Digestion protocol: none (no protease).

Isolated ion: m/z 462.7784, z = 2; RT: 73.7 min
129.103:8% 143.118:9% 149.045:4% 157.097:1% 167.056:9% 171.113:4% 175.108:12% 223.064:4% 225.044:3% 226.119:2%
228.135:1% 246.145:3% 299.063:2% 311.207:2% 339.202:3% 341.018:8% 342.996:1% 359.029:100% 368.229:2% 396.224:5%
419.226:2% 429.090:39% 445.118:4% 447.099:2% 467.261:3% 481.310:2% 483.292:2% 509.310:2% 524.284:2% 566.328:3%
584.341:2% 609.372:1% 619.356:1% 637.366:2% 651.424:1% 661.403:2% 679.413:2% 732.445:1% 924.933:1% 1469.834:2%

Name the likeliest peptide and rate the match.
GLLGPAGLAGV
Assignment confidence: 0.99

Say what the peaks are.
175.108 → y2
143.118 → a2
171.113 → b2
566.328 → b7
246.145 → y3
509.310 → b6
481.310 → a6
584.341 → y7
661.403 → b8-H2O
679.413 → b8
157.097 → y2-H2O
732.445 → b9-H2O
651.424 → a8
228.135 → y3-H2O

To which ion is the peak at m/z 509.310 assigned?
What appears at m/z 509.310 is b6, namely the first 6 residues (GLLGPA), charge 1+.